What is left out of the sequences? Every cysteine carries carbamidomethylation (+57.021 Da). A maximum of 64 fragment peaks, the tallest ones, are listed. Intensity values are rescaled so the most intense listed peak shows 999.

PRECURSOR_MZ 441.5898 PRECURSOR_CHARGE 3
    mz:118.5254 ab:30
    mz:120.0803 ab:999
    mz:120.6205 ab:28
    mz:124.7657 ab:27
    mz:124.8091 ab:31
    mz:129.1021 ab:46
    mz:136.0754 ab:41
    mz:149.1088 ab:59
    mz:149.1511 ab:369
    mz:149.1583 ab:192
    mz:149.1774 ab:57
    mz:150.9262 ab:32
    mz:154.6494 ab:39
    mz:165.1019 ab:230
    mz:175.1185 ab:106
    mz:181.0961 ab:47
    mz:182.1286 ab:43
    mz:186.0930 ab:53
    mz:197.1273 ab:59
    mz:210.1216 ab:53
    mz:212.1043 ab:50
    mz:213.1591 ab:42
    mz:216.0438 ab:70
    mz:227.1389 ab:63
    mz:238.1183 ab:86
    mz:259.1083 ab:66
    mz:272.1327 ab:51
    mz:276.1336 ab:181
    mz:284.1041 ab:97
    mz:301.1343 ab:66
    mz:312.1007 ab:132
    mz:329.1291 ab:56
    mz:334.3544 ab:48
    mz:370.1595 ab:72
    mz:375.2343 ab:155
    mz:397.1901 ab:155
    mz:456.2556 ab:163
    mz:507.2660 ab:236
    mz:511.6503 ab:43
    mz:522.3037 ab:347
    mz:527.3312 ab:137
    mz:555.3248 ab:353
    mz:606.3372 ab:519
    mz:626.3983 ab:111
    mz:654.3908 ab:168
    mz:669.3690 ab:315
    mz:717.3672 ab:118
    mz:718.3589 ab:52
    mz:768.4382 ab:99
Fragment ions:
120.0803,immonium F
175.1185,y1
213.1591,int LV
375.2343,y3
456.2556,b4
522.3037,y4
527.3312,a5
555.3248,b5
626.3983,a6
654.3908,b6
669.3690,y5
768.4382,y6
First choice: GRELVVFFSLR
Chance of being right: 99%
Mods: none
Mass error: -2.3 ppm
Share of listed intensity explained: 45%
Bonds covered: 6 of 10
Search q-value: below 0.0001
Source protein: Interphotoreceptor matrix proteoglycan 1 (IMPG1, Q17R60)
Position in protein: 570-580
Residues whose order the peaks leave open: G1-L4, S9-L10

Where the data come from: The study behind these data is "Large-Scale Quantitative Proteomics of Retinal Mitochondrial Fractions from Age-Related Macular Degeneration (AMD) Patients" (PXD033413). The sample was prepared from Homo sapiens. Recorded for this sample: material: retinal pigment epithelium, organelle-enriched fraction; clinical group: early AMD (Minnesota Grading System stage 2). The protease here was trypsin. MS instrument: Orbitrap Fusion Lumos.